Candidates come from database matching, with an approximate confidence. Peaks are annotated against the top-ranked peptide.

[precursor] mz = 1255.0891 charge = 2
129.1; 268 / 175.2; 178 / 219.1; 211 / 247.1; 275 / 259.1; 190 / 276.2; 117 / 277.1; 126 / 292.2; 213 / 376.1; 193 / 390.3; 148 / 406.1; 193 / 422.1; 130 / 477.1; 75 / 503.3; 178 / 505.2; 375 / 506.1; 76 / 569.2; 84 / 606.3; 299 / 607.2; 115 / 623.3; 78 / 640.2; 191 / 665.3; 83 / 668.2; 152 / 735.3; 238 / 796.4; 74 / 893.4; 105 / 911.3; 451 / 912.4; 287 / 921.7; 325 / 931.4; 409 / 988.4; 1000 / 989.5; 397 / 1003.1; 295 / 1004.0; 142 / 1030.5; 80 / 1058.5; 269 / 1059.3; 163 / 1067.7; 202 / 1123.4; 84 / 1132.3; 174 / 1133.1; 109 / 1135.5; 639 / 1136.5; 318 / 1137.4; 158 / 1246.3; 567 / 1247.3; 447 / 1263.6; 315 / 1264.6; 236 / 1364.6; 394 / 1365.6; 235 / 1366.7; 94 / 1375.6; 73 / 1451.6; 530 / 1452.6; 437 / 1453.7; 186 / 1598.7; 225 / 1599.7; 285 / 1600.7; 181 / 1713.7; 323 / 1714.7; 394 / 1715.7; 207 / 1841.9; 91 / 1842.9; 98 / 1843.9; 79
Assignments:
y1	175.2
a2	219.1
b2	247.1
y2-NH3	259.1
y2	276.2
b3	376.1
y3	390.3
a4	477.1
y4	503.3
b4	505.2
b4 13C	506.1
y5	606.3
y5 13C	607.2
y11-H2O++	623.3
a5	640.2
b5	668.2
y6	735.3
b6	796.4
b7-H2O	893.4
b7	911.3
b7 13C	912.4
y16++	921.7
y8	931.4
y9	988.4
y9 13C	989.5
y17++	1003.1
a8	1030.5
b8	1058.5
b8 13C	1059.3
y18++	1067.7
y19++	1132.3
y10	1135.5
y10 13C	1136.5
precursor-H2O++	1246.3
y11	1263.6
y11 13C	1264.6
y12	1364.6
y12 13C	1365.6
y13	1451.6
y13 13C	1452.6
y14	1598.7
y15	1713.7
y15 13C	1714.7
y16	1841.9
y16 13C	1842.9
Possible peptides:
1. VFEEYKDFSTQFGPVECLNTR: secure
Modified residues: none
Explained intensity: 79%
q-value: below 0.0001
Taxon: Xenopus laevis
Order not shown by the fragments: V1-F2, P14-V15

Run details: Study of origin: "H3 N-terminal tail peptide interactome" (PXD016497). Source organism: Xenopus laevis. Experimental condition: material: egg extract; extract: biotinylated H3.3 N-terminal tail peptide pull-down, streptavidin beads. Digested with trypsin. MS2 spectra: HCD, acquired on Orbitrap Fusion. MS2 resolution: low (0.5 m/z tolerance).